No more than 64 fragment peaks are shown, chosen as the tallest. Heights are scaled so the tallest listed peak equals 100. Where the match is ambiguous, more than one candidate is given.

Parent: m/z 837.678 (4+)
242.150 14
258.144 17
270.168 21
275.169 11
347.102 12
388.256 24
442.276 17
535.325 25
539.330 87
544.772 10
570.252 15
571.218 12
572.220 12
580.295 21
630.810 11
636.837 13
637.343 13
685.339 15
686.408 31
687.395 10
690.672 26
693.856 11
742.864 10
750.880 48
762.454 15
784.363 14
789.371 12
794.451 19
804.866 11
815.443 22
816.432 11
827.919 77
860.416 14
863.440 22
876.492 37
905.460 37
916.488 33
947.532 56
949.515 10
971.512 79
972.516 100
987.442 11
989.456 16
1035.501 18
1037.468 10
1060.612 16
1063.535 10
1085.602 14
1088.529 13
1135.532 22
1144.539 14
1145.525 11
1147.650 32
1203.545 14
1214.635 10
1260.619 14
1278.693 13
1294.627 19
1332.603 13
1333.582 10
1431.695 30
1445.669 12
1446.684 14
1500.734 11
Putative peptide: HQEHKELSVALNNPGATNEMSIANNLFLQK
Conf.: 99%
Alternatives: n/a
Molecular formula: C144H231N43O47S
Calculated monoisotopic mass: 3346.6728 Da
Matched intensity: 48%
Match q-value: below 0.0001
Source protein: Serpin domain-containing protein (NEMVEDRAFT_v1g122048, A7SKW7)
Protein's organism: Nematostella vectensis
Residues whose order the peaks leave open: H1-E6, L7-V9, P14-G15, T17-E19, N25-L26, Q29-K30
Annotation: 275.169 is y2 +QK, 388.256 is y3 +L, 535.325 is y4 +F, 762.454 is y6 +NL, 876.492 is y7 +N, 947.532 is y8 +A, 1060.612 is y9 +I, 1147.650 is y10 +S, 1278.693 is y11 +M, 789.371 is b6, 1088.529 is b9 +LSV, 544.772 is b9++, 580.295 is b10++ +A, 636.837 is b11++ +L, 693.856 is b12++ +N, 1500.734 is b13 +N, 750.880 is b13++, 827.919 is b15++ +PG, 863.440 is b16++ +A, 1035.501 is b19++ +TNE, 690.672 is b19+++, 1144.539 is b21++ +MS, 258.144 is y2-NH3, 1214.635 is y23-H2O++, 685.339 is b12-NH3++, 905.460 is b17-NH3++, 1135.532 is b21-H2O++, 242.150 is internal LQ, 570.252 is internal PGATNE, 637.343 is b11++ isotope

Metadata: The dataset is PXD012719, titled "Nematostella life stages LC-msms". Material from Nematostella vectensis was analysed. Protein cleavage by trypsin. Acquisition details: instrument Q Exactive, fragmentation HCD.